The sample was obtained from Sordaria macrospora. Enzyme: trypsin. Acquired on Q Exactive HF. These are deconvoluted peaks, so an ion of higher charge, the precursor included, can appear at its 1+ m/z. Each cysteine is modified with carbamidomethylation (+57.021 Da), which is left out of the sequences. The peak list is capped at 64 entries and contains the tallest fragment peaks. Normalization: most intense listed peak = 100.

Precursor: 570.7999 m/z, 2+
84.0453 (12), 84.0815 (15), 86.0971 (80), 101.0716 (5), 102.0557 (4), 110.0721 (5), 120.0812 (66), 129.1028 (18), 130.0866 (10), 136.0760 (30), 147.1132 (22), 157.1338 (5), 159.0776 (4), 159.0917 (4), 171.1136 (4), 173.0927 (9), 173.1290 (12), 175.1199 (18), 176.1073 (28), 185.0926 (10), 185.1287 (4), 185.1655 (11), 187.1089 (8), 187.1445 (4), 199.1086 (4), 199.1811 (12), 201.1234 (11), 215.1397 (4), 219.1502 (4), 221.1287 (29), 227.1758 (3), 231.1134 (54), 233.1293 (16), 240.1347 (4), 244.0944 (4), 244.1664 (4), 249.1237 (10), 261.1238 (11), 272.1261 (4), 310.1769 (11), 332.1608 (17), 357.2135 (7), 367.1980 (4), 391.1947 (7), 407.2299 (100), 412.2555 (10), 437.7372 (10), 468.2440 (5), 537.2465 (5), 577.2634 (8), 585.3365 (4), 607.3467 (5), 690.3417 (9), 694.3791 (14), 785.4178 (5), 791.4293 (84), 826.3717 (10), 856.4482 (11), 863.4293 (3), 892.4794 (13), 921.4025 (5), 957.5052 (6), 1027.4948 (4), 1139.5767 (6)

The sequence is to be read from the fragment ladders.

Neutral precursor mass: 1139.585 Da, from m/z 570.7999 at charge 2+.

y fragments, read from the C-terminus, starting with one water and one proton (19.018):
y1 147.1132: +128.0954 = K
y2 310.1769: +163.0637 = Y
y3 407.2299: +97.0530 = P
y5 607.3467: +200.1168 = possibly L/I + S, or T + V (order not shown)
y6 694.3791: +87.0324 = S
y7 791.4293: +97.0502 = P
y8 892.4794: +101.0501 = T
How far from the last y ion to MH+? 248.11 = possibly F + T (order not shown)

Putting the steps together: [248.11 Da]TPS[200.1168 Da]PYK. This is not a full sequence.

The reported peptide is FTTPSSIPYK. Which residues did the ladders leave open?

FT accounts for the 248.11 gap (calc. 248.116).
SI accounts for the 200.1168 gap (calc. 200.116).
Whole peptide: calculated 1139.586 Da, measured 1139.585.

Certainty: confident, 99%
Fragment ions:
mz,ion
147.1132,y1 +K
310.1769,y2 +Y
407.2299,y3 +P
607.3467,y5 +SI
694.3791,y6 +S
791.4293,y7 +P
892.4794,y8 +T
249.1237,b2 +FT
129.1028,y1-H2O
130.0866,y1-NH3
437.7372,y8-H2O^2
231.1134,b2-H2O
332.1608,b3-H2O
221.1287,a2
171.1136,internal TP-CO
173.1290,internal SI-CO
185.0926,internal PS
199.1086,internal TP
201.1234,internal SI
233.1293,internal PY-CO
261.1238,internal PY
272.1261,internal PSS
84.0815,Imm-K-NH3
86.0971,Imm-L/I
120.0812,Imm-F
136.0760,Imm-Y